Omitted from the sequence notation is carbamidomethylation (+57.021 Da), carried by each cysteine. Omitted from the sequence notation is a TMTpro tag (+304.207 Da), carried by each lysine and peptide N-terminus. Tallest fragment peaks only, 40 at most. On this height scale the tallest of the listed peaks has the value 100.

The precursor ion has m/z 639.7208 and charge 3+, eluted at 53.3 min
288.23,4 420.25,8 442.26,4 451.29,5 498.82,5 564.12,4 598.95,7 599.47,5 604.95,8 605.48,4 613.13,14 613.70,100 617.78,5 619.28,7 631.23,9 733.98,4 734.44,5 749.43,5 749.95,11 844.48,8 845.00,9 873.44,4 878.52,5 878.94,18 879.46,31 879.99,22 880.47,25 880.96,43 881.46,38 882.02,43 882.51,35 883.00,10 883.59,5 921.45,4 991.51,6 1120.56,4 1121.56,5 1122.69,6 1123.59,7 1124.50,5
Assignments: 451.29 (y1 +K), 498.82 (y3++ +IK), 598.95 (y5++ +AE), 749.95 (y8++ +ATE), 420.25 (b1 +D), 921.45 (b6), 733.98 (b8++ +IK)
Likeliest peptide: DATEAEIKK, fairly confident
Precursor error: +0.3 ppm | Share of listed intensity explained: 8% | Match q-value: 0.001 | Source protein: Chaperone protein DnaJ (dnaJ, A0A291QCA4) | Protein positions: 20-28 | Order taken from the database: A2-E4, A5-E6, I7-K8

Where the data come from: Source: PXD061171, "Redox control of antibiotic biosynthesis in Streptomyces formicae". Organism: Streptomyces formicae. Sample conditions: material: whole-cell biomass; medium: SFM agar; time: 5 days growth. Digestion of the proteins employed trypsin. Measured on Orbitrap Eclipse (CID). Fragment masses are of low resolution, good to about 0.5 m/z.